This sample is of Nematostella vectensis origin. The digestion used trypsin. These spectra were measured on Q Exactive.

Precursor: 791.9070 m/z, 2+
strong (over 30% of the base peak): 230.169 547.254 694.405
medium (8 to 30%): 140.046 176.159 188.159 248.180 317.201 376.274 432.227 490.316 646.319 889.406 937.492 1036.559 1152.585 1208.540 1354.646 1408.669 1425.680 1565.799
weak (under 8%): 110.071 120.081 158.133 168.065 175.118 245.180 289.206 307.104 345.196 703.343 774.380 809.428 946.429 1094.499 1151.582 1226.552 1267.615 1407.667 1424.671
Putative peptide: [TMT6plex]-SDDVGADGFNK[TMT6plex]
Confidence in the match: high, 99%
Modified residues: a TMT 6/10/11-plex tag on the N-terminus and a TMT 6/10/11-plex tag on K11
Elemental formula: C62[13C]8H109N15[15N]2O24
Monoisotopic mass: 1581.8040 Da
Backbone bonds with an ion: 10 of 10
Protein: Uncharacterized protein (NEMVEDRAFT_v1g207976, A7S7G8)
Protein's organism: Nematostella vectensis
Precursor neutral mass: 1581.799 Da
Specificity: one end was not made by the enzyme
Annotation: 230.17 is cleaved tag | 547.25 is b3 | 694.41 is y4 | 889.41 is b7 | 376.27 is y1 | 432.23 is b2 | 490.32 is y2 | 1036.56 is y8 | 317.20 is b1 | 646.32 is b4 | 937.49 is y7 | 703.34 is b5 | 289.21 is a1 | 774.38 is b6 | 809.43 is y5 | 946.43 is b8 | 1151.58 is y9 | 120.08 is imm F